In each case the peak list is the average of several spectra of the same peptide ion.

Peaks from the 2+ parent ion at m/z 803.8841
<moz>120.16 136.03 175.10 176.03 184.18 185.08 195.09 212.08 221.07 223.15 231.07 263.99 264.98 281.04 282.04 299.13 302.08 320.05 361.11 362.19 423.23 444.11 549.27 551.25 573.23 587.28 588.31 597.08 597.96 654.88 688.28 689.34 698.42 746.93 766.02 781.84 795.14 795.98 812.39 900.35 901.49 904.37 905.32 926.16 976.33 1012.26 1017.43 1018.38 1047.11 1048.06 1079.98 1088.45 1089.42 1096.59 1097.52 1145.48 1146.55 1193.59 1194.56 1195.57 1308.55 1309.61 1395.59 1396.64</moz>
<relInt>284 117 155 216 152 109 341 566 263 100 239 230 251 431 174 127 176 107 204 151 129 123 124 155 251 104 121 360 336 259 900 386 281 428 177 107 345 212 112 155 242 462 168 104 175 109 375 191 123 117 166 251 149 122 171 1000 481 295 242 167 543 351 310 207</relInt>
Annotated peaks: y_1 (175.10), y_3 (423.23), y_4 (551.25), y_5 (688.28), y_7 (904.37), y_8 (1017.43), y_9 (1088.45), y_10 (1145.48), y_11 (1308.55), y_11²⁺ (654.88), y_12 (1395.59), y_12²⁺ (698.42), y_13²⁺ (746.93), b_2 (212.08), b_3 (299.13), b_2-NH3 (195.09), b_3-H2O (281.04), b_4-H2O (444.11), a_2 (184.18), b_6-NH3 or y_10²⁺ (573.23), precursor-H2O²⁺ (795.14), imm Y (136.03), y_5 isotope (689.34), y_7 isotope (905.32), y_8 isotope (1018.38), y_9 isotope (1089.42), y_10 isotope (1146.55), y_11 isotope (1309.61), y_12 isotope (1396.64)
Likeliest peptide: NPSYGALTDHQFTR (0.99)
Formula: C70H103N21O23 | Monoisotopic mass: 1605.7536 Da | Share of listed intensity explained: 60% | Backbone bonds with an ion: 11 of 13 | From protein: Methylenetetrahydrofolate reductase (NADH) 1 (Q9SE94) | Protein positions: 359-372

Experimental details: Species sampled: Zea mays. Fragmentation mode: HCD. Fragment m/z values are accurate only to about 0.5.